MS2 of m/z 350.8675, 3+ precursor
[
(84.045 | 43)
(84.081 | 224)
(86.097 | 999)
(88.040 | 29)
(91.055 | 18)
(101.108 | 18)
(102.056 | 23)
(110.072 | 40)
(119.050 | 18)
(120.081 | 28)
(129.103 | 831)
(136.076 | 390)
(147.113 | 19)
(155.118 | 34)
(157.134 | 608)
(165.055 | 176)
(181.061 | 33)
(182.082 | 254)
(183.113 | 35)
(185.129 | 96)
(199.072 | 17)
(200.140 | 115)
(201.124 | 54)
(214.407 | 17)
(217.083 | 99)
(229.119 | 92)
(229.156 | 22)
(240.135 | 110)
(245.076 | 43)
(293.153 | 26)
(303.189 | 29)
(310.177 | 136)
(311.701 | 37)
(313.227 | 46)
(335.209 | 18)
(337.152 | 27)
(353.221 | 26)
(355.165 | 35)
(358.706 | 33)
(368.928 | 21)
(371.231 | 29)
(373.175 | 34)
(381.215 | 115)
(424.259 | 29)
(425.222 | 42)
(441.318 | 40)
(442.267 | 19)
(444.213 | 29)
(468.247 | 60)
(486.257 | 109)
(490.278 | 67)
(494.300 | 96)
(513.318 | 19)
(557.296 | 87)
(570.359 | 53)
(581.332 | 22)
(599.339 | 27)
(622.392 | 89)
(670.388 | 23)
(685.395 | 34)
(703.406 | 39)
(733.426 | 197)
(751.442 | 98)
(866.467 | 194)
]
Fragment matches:
y1+ +Y 182.082
y2+ +K 310.177
y3+ +A 381.215
y4+ +I 494.300
y5+ +K 622.392
y5++ 311.701
y6+ +E 751.442
y7+ +D 866.467
y8++ +L 490.278
b2+ +AL 185.129
b5+ +DEK 557.296
y2-NH3+ 293.153
y5-NH3++ 303.189
y6-H2O+ 733.426
y7-NH3++ 425.222
a2+ 157.134
AK internal 200.140
LD-CO internal 201.124
DE-CO internal 217.083
LD internal 229.119
DE internal 245.076
KIA internal 313.227
EKI-H2O internal 353.221
DEK-H2O internal 355.165
EKI internal 371.231
DEK internal 373.175
KIAK internal 441.318
EKIA internal 442.267
LDEK internal 486.257
immonium E-H2O 84.045
immonium K-NH3 84.081
immonium L/I 86.097
immonium D 88.040
immonium K 101.108
immonium E 102.056
immonium Y 136.076
Shortlist:
1. ALDEKIAKY | 0.99
Formula: C48H79N11O15
Error: +4.7 ppm
Share of listed intensity explained: 72%
Cleavages seen: 8 of 8
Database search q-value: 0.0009
Organism: Homo sapiens
Precursor neutral mass: 1049.581 Da
Residues the ladder does not order: none

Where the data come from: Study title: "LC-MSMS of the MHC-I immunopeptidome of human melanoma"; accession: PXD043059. Taxonomy: Homo sapiens. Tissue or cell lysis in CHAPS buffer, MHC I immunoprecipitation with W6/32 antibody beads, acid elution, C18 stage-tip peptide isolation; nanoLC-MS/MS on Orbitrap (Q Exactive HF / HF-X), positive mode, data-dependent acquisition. Conditions of this sample: extract: MHC class I immunoprecipitated peptides. No protease step here; the peptides were measured undigested.